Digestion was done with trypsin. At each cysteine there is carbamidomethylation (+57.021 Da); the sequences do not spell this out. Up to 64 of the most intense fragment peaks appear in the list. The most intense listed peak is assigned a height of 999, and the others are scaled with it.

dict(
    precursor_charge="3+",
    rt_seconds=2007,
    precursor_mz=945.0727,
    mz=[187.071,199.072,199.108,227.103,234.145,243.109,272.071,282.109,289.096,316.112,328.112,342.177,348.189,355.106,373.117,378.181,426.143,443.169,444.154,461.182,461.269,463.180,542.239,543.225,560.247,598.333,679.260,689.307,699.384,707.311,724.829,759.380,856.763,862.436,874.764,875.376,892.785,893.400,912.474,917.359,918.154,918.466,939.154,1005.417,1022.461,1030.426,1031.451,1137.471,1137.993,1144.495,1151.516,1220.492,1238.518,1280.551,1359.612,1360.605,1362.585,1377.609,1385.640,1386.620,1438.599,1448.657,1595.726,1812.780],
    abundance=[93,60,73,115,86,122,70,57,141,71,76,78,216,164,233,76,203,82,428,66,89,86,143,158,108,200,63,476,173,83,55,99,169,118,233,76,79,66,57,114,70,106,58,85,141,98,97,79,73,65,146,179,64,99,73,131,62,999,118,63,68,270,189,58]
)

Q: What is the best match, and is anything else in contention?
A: QCTAVFGEESEFAPEECYTHLNSK
P(correct): 99%

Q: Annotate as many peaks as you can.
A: 187.07 is internal GE, 199.11 is internal PE-CO, 227.10 is internal PE, 234.15 is y2, 272.07 is b2-NH3, 289.10 is b2, 316.11 is internal GEE, 348.19 is y3, 373.12 is b3-NH3, 443.17 is b4-H2O, 444.15 is b4-NH3, 461.18 is b4, 461.27 is y4, 463.18 is internal FGEE, 542.24 is b5-H2O, 543.23 is b5-NH3, 560.25 is b5, 598.33 is y5, 689.31 is y11++, 699.38 is y6, 707.31 is b6, 724.83 is y12++, 862.44 is y7, 875.38 is b8-H2O, 1005.42 is b9-NH3, 1022.46 is y8, 1137.47 is y19++, 1151.52 is y9, 1220.49 is b11-H2O, 1238.52 is b11, 1280.55 is y10, 1359.61 is y11-H2O, 1360.61 is y11-NH3, 1377.61 is y11, 1438.60 is b13-H2O, 1448.66 is y12, 1595.73 is y13